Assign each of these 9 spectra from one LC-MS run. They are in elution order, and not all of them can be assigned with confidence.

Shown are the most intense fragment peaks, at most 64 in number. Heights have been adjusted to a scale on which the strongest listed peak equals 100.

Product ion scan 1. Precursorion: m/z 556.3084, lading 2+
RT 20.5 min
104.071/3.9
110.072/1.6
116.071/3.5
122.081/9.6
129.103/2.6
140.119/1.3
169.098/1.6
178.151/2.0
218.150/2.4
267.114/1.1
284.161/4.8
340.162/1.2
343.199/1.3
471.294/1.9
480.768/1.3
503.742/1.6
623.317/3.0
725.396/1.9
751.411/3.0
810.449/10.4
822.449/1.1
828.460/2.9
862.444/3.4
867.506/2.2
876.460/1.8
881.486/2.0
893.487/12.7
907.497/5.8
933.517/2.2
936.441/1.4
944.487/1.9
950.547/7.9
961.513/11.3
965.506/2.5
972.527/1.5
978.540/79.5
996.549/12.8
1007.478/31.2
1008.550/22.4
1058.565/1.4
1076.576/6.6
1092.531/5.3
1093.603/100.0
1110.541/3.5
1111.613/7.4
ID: no peptide assigned
Measured neutral mass: 1110.602 Da

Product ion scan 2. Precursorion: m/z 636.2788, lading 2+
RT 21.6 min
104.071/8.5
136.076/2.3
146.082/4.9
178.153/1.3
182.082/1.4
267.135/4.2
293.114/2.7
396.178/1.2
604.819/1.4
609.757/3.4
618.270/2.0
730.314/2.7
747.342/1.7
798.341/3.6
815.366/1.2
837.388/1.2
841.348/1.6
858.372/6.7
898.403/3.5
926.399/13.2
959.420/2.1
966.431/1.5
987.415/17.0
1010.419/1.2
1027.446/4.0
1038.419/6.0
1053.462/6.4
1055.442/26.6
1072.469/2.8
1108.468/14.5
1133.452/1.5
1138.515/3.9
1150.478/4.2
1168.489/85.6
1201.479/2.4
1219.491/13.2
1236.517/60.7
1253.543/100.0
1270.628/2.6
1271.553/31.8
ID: no reliable match
Measured neutral mass: 1270.543 Da

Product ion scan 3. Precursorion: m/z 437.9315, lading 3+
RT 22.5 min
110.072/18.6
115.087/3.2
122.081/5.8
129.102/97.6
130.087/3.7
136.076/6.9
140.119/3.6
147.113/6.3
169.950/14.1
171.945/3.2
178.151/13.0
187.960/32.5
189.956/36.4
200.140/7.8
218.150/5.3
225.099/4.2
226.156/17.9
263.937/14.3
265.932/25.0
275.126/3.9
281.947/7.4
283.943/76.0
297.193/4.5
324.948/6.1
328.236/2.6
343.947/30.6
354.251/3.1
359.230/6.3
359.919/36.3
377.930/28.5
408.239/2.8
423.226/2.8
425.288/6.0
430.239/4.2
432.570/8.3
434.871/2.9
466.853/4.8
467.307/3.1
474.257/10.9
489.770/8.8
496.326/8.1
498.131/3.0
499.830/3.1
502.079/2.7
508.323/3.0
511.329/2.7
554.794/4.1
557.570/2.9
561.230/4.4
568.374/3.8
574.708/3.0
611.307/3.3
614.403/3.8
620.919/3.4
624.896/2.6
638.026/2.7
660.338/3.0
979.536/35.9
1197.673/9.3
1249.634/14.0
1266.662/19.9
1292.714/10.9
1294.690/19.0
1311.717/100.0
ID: unidentified
Measured neutral mass: 1310.773 Da

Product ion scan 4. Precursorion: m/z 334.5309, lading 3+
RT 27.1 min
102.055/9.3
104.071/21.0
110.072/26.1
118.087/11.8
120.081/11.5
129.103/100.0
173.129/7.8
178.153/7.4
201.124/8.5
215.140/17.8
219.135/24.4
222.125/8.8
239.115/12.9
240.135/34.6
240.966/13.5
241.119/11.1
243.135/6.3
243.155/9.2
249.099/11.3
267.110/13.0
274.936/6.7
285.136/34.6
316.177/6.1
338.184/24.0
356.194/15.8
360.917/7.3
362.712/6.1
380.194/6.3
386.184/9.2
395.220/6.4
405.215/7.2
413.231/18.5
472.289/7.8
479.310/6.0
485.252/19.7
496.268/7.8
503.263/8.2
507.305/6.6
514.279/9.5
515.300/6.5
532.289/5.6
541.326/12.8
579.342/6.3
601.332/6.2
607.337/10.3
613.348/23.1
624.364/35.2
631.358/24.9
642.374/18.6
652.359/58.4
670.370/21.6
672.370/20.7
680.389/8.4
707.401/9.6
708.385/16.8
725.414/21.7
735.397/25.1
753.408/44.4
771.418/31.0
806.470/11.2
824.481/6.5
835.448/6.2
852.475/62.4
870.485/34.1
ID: LEKKFHTV (very strong)
Mods: none
Share of listed intensity explained: 28%
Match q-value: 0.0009
Taxon: Homo sapiens
Measured neutral mass: 1000.571 Da
Ions assigned: 118.09 (y1) | 219.14 (y2) | 356.19 (y3) | 503.26 (y4) | 631.36 (y5) | 243.14 (b2) | 201.12 (y2-18) | 338.18 (y3-18) | 485.25 (y4-18) | 613.35 (y5-18) | 870.49 (y7-18) | 215.14 (a2) | 386.18 (internal FHT) | 413.23 (internal KFH) | 514.28 (internal KFHT) | 541.33 (internal KKFH) | 102.06 (immonium E) | 110.07 (immonium H) | 120.08 (immonium F)

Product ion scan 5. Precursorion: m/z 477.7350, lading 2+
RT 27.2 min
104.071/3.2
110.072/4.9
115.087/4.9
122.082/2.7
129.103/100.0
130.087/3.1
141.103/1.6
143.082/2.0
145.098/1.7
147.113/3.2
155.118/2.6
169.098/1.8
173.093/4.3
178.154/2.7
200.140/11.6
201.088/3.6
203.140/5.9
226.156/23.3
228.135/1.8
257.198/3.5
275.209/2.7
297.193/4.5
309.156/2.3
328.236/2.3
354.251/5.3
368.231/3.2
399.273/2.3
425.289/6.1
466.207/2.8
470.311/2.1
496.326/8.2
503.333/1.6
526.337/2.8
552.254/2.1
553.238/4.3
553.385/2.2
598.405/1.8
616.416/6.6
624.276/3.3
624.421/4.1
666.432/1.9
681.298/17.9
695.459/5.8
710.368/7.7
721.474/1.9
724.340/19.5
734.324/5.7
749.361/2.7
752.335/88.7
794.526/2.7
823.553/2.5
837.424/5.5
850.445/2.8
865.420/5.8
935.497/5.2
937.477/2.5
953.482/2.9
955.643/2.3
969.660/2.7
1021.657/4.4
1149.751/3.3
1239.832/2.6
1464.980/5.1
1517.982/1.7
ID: AEQHSAGAIA (very strong)
Mods: none
Share of listed intensity explained: 37%
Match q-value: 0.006
Taxon: Homo sapiens
Measured neutral mass: 953.455 Da
Ions assigned: 203.14 (y2) | 201.09 (b2) | 466.21 (b4) | 553.24 (b5) | 624.28 (b6) | 681.30 (b7) | 752.34 (b8) | 865.42 (b9) | 734.32 (b8-18) | 173.09 (a2) | 724.34 (a8) | 837.42 (a9) | 110.07 (immonium H)

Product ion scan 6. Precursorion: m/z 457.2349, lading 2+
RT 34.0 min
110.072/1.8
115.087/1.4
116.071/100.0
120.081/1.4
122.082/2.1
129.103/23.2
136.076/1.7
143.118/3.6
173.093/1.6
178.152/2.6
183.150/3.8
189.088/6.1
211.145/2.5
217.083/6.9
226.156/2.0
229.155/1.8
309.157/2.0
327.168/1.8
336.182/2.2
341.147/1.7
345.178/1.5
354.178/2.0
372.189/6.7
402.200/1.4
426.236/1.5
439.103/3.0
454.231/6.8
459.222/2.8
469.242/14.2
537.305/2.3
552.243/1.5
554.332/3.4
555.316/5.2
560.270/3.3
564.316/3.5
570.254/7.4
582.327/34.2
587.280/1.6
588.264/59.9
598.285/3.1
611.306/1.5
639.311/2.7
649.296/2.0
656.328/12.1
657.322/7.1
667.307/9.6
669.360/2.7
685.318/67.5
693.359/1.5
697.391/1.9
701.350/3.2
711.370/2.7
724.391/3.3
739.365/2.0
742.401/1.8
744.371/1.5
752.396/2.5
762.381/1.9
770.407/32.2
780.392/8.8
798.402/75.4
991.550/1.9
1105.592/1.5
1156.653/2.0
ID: TDNKEPIP (moderate); or TDKNEPIP (very weak)
Two adjacent residues could be the other way round.
Measured neutral mass: 912.455 Da
Ions assigned for the first candidate: 116.07 (y1) | 229.16 (y2) | 697.39 (y6) | 217.08 (b2) | 459.22 (b4) | 588.26 (b5) | 685.32 (b6) | 798.40 (b7) | 211.15 (y2-18) | 570.25 (b5-18) | 667.31 (b6-18) | 780.39 (b7-18) | 189.09 (a2) | 560.27 (a5) | 657.32 (a6) | 770.41 (a7) | 354.18 (internal NKE-18) | 372.19 (internal NKE) | 469.24 (internal NKEP)

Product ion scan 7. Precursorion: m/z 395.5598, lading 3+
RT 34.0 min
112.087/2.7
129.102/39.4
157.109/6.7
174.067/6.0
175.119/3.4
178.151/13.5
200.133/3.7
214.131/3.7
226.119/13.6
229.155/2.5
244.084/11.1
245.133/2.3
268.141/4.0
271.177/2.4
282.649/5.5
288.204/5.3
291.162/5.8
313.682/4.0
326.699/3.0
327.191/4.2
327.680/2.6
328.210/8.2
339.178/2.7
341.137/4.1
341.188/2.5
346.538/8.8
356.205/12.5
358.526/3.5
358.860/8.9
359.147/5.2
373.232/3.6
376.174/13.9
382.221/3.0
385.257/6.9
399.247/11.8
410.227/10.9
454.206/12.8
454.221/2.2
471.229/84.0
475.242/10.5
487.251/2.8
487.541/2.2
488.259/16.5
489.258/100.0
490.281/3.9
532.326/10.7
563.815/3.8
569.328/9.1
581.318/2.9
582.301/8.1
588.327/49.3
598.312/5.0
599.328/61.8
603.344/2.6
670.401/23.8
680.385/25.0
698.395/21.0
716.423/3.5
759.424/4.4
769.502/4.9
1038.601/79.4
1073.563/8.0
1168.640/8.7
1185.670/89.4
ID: not identified
Measured neutral mass: 1183.658 Da

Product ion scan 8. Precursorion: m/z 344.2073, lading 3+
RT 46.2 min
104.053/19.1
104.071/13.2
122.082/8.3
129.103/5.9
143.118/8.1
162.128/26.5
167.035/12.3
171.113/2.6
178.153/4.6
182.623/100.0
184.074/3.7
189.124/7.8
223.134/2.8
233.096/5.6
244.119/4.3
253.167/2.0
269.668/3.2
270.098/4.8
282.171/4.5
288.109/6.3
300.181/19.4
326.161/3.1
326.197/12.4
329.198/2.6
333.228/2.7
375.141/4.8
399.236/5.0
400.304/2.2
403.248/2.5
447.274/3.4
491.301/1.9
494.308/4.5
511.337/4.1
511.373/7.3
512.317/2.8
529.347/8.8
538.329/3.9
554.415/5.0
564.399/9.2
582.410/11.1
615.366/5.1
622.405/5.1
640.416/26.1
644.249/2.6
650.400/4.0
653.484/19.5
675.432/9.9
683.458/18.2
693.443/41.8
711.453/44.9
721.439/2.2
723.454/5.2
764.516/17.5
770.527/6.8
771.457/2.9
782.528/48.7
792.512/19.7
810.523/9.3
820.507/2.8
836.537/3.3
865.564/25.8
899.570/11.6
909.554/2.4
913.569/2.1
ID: KLLREAMGI (moderate)
Measured neutral mass: 1029.600 Da
Ions assigned: 189.12 (y2) | 511.37 (b4) | 640.42 (b5) | 711.45 (b6) | 171.11 (y2-18) | 622.41 (b5-18) | 693.44 (b6-18) | 683.46 (a6) | 399.24 (internal LRE) | 512.32 (internal LLRE) | 104.05 (immonium M)

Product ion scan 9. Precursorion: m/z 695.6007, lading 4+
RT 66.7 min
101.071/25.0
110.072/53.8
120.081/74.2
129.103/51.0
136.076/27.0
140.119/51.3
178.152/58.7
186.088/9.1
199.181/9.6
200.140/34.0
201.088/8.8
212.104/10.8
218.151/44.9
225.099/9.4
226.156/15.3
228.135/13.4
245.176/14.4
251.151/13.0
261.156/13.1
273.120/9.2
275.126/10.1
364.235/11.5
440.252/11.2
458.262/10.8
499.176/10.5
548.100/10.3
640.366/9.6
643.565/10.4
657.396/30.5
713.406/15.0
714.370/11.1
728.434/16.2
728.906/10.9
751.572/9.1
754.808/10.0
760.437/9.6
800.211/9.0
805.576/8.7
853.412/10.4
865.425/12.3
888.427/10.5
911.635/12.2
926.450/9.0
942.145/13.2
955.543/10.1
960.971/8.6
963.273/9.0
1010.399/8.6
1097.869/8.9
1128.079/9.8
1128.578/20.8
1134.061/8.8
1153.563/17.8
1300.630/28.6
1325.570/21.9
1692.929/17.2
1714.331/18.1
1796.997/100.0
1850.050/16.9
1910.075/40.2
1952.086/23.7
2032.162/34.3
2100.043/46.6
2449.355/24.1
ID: no peptide assigned
Measured neutral mass: 2778.374 Da

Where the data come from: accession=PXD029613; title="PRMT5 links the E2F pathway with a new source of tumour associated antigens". The sample was prepared from Homo sapiens. Experimental condition: strain: HCT116; material: colon cancer cells. No protease was used to prepare these peptides. Tandem mass spectra were obtained on Orbitrap Fusion Lumos.